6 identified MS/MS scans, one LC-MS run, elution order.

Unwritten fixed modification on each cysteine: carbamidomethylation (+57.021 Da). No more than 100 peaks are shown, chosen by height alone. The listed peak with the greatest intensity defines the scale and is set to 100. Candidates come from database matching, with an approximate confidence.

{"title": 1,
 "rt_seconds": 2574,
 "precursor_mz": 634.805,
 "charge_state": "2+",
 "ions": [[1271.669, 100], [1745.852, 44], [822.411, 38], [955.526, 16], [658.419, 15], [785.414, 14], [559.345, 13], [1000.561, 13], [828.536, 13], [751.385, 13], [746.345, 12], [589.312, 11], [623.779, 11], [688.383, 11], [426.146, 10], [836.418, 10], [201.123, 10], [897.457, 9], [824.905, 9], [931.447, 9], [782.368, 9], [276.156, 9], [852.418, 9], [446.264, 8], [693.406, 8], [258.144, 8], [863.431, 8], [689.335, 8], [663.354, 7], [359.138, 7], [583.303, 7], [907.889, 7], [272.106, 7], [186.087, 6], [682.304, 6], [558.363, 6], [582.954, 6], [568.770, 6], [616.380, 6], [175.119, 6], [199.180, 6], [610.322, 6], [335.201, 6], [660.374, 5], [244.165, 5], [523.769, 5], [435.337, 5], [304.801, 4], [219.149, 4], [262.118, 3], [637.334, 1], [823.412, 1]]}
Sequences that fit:
1) ANNFANDVFTR	strong, 90%
Chemical formula: C55H81N17O18; Matched intensity: 11%; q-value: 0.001; Organism: Candida albicans; Measured neutral mass: 1267.595 Da
Annotation: 175.119 -> y(1) +R | 637.334 -> y(5) | 751.385 -> y(6) +N | 822.411 -> y(7) +A | 186.087 -> b(2) +AN | 823.412 -> y(7) isotope

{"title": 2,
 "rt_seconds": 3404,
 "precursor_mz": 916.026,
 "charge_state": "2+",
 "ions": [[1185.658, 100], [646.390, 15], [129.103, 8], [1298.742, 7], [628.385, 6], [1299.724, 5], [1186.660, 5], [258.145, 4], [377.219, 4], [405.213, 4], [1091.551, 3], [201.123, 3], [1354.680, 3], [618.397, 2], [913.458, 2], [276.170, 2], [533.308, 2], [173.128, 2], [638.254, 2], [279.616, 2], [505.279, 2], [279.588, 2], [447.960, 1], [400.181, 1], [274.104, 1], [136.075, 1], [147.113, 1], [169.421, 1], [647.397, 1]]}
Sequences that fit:
1) SLGFKIPVQTVSISAQR	strong, 90%
Chemical formula: C82H139N23O24; Matched intensity: 82%; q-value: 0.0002; Organism: Candida albicans; Measured neutral mass: 1830.037 Da
Annotation: 1185.658 -> y(11) | 1298.742 -> y(12) +I | 201.123 -> b(2) +SL | 258.145 -> b(3) +G | 405.213 -> b(4) +F | 533.308 -> b(5) +K | 646.390 -> b(6) +I | 628.385 -> b(6)-H2O | 173.128 -> a(2) | 377.219 -> a(4) | 618.397 -> a(6) | 276.170 -> int. FK | 647.397 -> b(6) isotope | 1186.660 -> y(11) isotope

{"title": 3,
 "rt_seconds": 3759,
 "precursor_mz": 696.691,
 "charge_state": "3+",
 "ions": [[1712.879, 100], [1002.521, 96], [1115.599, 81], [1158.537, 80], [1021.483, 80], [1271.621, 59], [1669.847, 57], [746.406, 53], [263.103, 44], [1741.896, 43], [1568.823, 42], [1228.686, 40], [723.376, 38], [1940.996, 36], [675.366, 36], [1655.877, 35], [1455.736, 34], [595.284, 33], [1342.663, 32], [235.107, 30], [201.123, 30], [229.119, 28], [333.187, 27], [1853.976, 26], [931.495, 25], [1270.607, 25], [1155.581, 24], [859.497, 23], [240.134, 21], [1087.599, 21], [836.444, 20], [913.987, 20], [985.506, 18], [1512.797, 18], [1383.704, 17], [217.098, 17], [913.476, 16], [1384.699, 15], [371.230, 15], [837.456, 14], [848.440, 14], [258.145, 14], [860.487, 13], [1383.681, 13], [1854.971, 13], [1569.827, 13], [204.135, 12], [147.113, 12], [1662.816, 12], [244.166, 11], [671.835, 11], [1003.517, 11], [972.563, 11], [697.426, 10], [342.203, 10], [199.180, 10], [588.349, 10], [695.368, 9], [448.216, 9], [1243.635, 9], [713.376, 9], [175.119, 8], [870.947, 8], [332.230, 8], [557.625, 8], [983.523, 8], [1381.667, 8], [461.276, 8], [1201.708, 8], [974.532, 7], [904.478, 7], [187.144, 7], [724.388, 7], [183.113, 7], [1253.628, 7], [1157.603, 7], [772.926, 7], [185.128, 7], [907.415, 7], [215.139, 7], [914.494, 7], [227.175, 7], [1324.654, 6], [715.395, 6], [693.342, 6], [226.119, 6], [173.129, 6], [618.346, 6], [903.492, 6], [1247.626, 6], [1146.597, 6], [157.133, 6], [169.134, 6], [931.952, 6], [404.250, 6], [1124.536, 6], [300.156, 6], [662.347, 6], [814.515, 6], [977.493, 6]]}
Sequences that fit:
1) FDLGSLLALHGEGSTEEKGK	very strong, 99%
Chemical formula: C91H146N24O32; Matched intensity: 40%; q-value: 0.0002; Organism: Candida albicans; Measured neutral mass: 2087.051 Da
Annotation: 147.113 -> y(1) +K | 204.135 -> y(2) +G | 332.230 -> y(3) +K | 461.276 -> y(4) +E | 1021.483 -> y(10) | 1158.537 -> y(11) +H | 1271.621 -> y(12) +L | 1342.663 -> y(13) +A | 671.835 -> y(13)^2+ | 1455.736 -> y(14) +L | 1568.823 -> y(15) +L | 1655.877 -> y(16) +S | 1712.879 -> y(17) +G | 913.476 -> y(18)^2+ +L | 1940.996 -> y(19) +D | 263.103 -> b(2) +FD | 746.406 -> b(7) | 1253.628 -> y(12)-H2O | 1324.654 -> y(13)-H2O | 848.440 -> y(17)-NH3^2+ | 904.478 -> y(18)-H2O^2+ | 235.107 -> a(2) | 240.134 -> int. LGS-H2O | 258.145 -> int. LGS | 371.230 -> int. LGSL | 1569.827 -> y(15) isotope

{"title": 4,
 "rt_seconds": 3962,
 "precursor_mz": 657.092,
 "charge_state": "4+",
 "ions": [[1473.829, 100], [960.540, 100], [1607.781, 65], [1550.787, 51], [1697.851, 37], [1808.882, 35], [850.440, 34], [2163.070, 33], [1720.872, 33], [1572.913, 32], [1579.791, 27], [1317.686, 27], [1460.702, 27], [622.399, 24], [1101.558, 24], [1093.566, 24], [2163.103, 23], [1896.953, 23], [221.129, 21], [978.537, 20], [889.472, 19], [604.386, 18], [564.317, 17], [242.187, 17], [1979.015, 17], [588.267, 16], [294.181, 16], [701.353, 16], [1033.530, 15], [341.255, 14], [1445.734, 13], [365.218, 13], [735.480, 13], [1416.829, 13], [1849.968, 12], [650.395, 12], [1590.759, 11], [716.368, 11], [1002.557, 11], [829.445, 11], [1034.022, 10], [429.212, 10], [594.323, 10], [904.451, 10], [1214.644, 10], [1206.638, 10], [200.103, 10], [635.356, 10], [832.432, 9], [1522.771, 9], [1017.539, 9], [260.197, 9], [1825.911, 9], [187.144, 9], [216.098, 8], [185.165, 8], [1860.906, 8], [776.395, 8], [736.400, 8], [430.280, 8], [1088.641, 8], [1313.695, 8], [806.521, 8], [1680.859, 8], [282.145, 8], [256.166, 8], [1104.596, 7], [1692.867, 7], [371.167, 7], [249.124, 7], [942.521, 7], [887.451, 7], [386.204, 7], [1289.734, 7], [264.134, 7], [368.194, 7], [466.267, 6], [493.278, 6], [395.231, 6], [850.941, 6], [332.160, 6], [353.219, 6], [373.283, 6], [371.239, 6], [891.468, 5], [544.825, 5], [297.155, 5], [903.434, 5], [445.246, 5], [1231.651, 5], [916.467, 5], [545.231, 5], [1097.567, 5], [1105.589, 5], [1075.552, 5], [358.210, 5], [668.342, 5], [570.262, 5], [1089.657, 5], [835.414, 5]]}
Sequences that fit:
1) TFTLPSEDFETLNKLSEKDGVVR	strong, 90%
Chemical formula: C116H185N29O40; Matched intensity: 11%; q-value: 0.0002; Organism: Candida albicans; Measured neutral mass: 2624.339 Da
Annotation: 430.280 -> y(4) | 889.472 -> y(8) | 445.246 -> y(8)^2+ | 1002.557 -> y(9) +L | 1849.968 -> y(16) | 1979.015 -> y(17) +E | 1033.530 -> y(18)^2+ +S | 2163.103 -> y(19) +P | 249.124 -> b(2) +TF | 776.395 -> b(7) | 493.278 -> y(9)-NH3^2+ | 332.160 -> b(3)-H2O | 221.129 -> a(2)

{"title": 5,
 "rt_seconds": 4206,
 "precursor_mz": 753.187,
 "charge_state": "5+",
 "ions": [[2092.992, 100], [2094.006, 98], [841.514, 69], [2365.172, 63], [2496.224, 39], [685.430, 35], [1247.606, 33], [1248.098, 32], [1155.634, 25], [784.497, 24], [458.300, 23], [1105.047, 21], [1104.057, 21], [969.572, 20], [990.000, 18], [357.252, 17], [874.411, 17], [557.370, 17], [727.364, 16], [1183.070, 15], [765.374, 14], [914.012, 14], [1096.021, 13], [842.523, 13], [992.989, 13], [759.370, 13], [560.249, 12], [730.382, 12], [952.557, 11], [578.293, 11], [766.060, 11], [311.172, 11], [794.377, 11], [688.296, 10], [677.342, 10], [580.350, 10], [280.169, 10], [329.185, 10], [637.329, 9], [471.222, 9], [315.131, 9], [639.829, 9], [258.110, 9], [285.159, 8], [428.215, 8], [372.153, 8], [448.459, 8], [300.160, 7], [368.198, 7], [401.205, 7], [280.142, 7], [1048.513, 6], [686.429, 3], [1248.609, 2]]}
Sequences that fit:
1) SSTFHSNLKFEKPVNFDDISAEIGEQGVQVTLPK	strong, 90%
Chemical formula: C168H261N43O55; Matched intensity: 56%; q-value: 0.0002; Organism: Candida albicans; Measured neutral mass: 3760.899 Da
Annotation: 357.252 -> y(3) +LPK | 458.300 -> y(4) +T | 557.370 -> y(5) +V | 685.430 -> y(6) +Q | 784.497 -> y(7) +V | 841.514 -> y(8) +G | 969.572 -> y(9) +Q | 1155.634 -> y(11) +GE | 560.249 -> b(5) | 874.411 -> b(8) +SNL | 990.000 -> b(17)^2+ | 1104.057 -> b(19)^2+ +DI | 765.374 -> b(20)^3+ +S | 2365.172 -> b(21) +A | 1183.070 -> b(21)^2+ | 1247.606 -> b(22)^2+ +E | 952.557 -> y(9)-NH3 | 258.110 -> b(3)-H2O | 372.153 -> b(7)-H2O^2+ | 285.159 -> int. QGV | 300.160 -> int. EIG | 311.172 -> int. PVN | 315.131 -> int. GEQ | 329.185 -> int. QVT | 401.205 -> int. ISAE | 428.215 -> int. IGEQ | 688.296 -> int. PVNFDD | 686.429 -> y(6) isotope | 842.523 -> y(8) isotope | 1248.098 -> b(22)^2+ isotope | 1248.609 -> b(22)^2+ 2nd isotope

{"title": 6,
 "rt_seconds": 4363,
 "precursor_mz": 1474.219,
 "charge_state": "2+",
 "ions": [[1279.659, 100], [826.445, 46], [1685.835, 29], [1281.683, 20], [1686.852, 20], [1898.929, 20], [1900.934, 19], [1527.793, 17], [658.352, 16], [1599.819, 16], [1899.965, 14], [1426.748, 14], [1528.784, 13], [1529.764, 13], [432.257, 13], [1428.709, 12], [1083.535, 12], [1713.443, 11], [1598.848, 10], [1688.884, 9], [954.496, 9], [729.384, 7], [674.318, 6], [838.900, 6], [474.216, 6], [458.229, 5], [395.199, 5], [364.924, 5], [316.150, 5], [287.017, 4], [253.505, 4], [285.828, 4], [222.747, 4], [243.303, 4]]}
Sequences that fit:
1) ASEVASFEQVDVSATFPVEQPAPESGLR	strong, 90%
Chemical formula: C129H199N33O46; Matched intensity: 68%; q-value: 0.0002; Organism: Candida albicans; Measured neutral mass: 2946.423 Da
Annotation: 432.257 -> y(4) | 658.352 -> y(6) +PE | 729.384 -> y(7) +A | 826.445 -> y(8) +P | 954.496 -> y(9) +Q | 1083.535 -> y(10) +E | 1279.659 -> y(12) +PV | 1426.748 -> y(13) +F | 1527.793 -> y(14) +T | 1598.848 -> y(15) +A | 1685.835 -> y(16) +S | 1899.965 -> y(18) +DV | 458.229 -> b(5) | 674.318 -> b(7)-H2O | 316.150 -> int. SEV | 1528.784 -> y(14) isotope | 1686.852 -> y(16) isotope

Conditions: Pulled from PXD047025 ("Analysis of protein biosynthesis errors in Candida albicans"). Organism of origin: Candida albicans. The sample: strain: T0; genotype: wild type; material: cells; medium: YPD; time: exponential phase (OD 1.0-1.5). Digestion was done with trypsin. Source instrument: Q Exactive.